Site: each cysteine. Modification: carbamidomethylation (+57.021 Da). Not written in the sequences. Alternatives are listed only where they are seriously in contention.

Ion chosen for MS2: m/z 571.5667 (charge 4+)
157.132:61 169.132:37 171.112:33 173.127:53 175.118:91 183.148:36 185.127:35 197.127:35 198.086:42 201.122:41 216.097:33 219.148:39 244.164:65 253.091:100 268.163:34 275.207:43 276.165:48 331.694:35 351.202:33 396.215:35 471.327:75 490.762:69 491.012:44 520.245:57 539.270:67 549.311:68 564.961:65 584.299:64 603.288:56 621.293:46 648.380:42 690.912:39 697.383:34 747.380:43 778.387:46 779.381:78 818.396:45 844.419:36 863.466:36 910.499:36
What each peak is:
253.091	b2
471.327	y4
520.245	b5
603.288	b6-H2O
621.293	b6
275.207	y2
690.912	y12++
268.163	internal PGL
Likeliest peptide: DHPGLTPGQDIIRPLSDPVKK, 90%
Modifications: none
Chemical formula: C101H167N29O31
Matched intensity: 23%
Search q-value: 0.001
Protein match: dihydroxy-acid dehydratase (PHATRDRAFT_20547, B7G0B2)
Taxon: Phaeodactylum tricornutum
Stretches of unproven order: D1-H2, P3-L5, P7-Q9, D10-D17, P18-V19

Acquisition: The sample under study is from Phaeodactylum tricornutum. Sample details: material: cells. Digestion of the proteins employed trypsin. Spectra were acquired on Q Exactive Plus.